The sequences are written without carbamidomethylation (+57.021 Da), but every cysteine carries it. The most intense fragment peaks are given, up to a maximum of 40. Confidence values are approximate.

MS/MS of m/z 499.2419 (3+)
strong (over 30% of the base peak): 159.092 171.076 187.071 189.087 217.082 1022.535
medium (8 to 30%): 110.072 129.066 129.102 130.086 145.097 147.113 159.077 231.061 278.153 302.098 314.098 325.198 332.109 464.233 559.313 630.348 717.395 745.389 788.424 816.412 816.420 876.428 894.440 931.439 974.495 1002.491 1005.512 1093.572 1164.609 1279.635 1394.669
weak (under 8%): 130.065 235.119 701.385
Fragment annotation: 147.113 -> y1 | 278.153 -> y2 | 464.233 -> y3 | 1022.535 -> y8 | 1093.572 -> y9 | 1164.609 -> y10 | 1279.635 -> y11 | 1394.669 -> y12 | 217.082 -> b2 | 332.109 -> b3 | 129.102 -> y1-H2O | 130.086 -> y1-NH3 | 1005.512 -> y8-NH3 | 314.098 -> b3-H2O | 189.087 -> a2 | 159.077 -> internal-DA-CO | 187.071 -> internal-DA | 231.061 -> internal-DD | 235.119 -> internal-PH | 302.098 -> internal-DDA | 325.198 -> internal-PAR | 559.313 -> internal-PARPH | 745.389 -> internal-PARPHW | 110.072 -> imm H | 159.092 -> imm W
Top candidate: TDDAAPARPHWMK
Assignment confidence: secure
Modified residues: none
Calculated mass: 1494.7038 Da
Precursor mass error: +0.1 ppm
Share of listed intensity explained: 72%
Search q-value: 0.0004
Species: Spodoptera frugiperda
Measured neutral mass: 1494.704 Da
Order not shown by the fragments: P6-H10

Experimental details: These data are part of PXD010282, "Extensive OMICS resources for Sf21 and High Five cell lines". Species in the dataset: Spodoptera frugiperda and Trichoplusia ni. Conditions of this sample: strain: Sf21; material: cells; extract: tryptic peptides, high pH reversed-phase prefractionated; method: MaxQuant Andromeda peak list, HCD FTMS. Digestion was done with trypsin. The peak lists were processed by MaxQuant, which moves fragments of known charge to their 1+ m/z.